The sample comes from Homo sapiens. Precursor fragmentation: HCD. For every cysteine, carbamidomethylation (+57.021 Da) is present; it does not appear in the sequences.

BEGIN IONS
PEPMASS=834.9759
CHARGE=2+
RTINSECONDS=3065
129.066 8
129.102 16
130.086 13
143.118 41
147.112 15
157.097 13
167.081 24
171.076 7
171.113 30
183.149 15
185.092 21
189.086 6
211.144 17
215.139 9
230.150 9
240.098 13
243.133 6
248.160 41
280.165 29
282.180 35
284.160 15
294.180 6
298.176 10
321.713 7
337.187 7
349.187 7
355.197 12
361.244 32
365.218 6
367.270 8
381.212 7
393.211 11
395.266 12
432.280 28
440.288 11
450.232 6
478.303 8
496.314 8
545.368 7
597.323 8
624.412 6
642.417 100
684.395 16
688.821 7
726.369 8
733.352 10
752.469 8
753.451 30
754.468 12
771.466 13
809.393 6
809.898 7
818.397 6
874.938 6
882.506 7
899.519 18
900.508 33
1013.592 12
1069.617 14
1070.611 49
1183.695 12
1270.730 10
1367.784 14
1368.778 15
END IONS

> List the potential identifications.
TSLPSLGLEQ(+0.98)PLALTK (0.99)

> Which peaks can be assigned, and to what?
129.10 (y1-H2O) | 130.09 (y1-NH3) | 143.12 (int LG-CO) | 147.11 (y1) | 157.10 (int PS-CO) | 167.08 (int PS-H2O) | 171.08 (b2-H2O) | 171.11 (int LG) | 183.15 (int LP-CO) | 185.09 (int PS) | 189.09 (b2) | 211.14 (int LP) | 215.14 (int LT) | 230.15 (y2-H2O) | 243.13 (int LE) | 248.16 (y2) | 280.17 (int SLP-H2O) | 282.18 (int PLA) | 284.16 (b3-H2O) | 298.18 (int SLP) | 355.20 (int PSLG) | 361.24 (y3) | 381.21 (b4-H2O) | 395.27 (int PLAL) | 432.28 (y4) | 496.31 (int PLALT) | 545.37 (y5) | 597.32 (int PSLGLE) | 624.41 (y6-H2O) | 642.42 (y6) | 684.40 (y13²⁺) | 753.45 (y7-H2O) | 771.47 (y7) | 882.51 (y8-H2O) | 900.51 (y8) | 1013.59 (y9) | 1070.61 (y10) | 1183.70 (y11) | 1270.73 (y12) | 1367.78 (y13) | 1368.78 (y13 13C)

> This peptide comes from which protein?
Transcription cofactor vestigial-like protein 4 (VGLL4, Q14135), residues 122 to 137.

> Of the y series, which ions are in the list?
y1, y2, y3, y4, y5, y6, y7, y8, y9, y10, y11, y12 and y13.